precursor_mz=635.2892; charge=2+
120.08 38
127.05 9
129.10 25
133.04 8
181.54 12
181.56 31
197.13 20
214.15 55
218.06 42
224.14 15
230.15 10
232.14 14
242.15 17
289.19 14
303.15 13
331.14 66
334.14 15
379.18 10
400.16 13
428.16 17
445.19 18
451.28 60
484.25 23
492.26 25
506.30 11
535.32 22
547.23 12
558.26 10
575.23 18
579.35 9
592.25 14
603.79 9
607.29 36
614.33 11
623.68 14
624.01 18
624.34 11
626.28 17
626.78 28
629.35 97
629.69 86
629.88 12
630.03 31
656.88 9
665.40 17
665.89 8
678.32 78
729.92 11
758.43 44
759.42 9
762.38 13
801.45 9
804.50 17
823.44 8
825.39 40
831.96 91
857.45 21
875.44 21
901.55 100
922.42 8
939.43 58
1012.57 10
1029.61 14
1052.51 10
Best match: C[+57.0215]GLNFADLM[+15.9949]GR
Match probability: 0.99
Error: -0.3 ppm
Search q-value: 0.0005
Organism: Mus musculus
Order not shown by the fragments: C1-G2, G10-R11
Identified fragments:
- 120.08: imm(F)
- 133.04: a_1
- 218.06: b_2
- 232.14: y_2
- 303.15: a_3
- 331.14: b_3
- 334.14: int. FAD
- 379.18: y_3
- 428.16: b_4-NH3
- 445.19: b_4
- 492.26: y_4
- 575.23: b_5-NH3
- 592.25: b_5
- 607.29: y_5
- 626.28: precursor-H2O^2+
- 626.78: precursor-NH3^2+
- 678.32: y_6
- 825.39: y_7
- 875.44: y_8-CH4SO
- 922.42: y_8-NH3
- 939.43: y_8
- 1052.51: y_9

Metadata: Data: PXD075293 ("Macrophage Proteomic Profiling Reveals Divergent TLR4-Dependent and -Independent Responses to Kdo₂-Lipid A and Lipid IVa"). The sample was prepared from Mus musculus. The sample: strain: immortalized bone-marrow-derived macrophages (iBMDM); material: cells; genotype: AOAH knockout; treatment: Pam3CSK4 priming then transfected Kdo2-lipid A (double stimulation); time: 6 h priming then 24 h transfection. Protein digestion was performed with trypsin. Spectra were recorded on LTQ Orbitrap Elite using HCD fragmentation.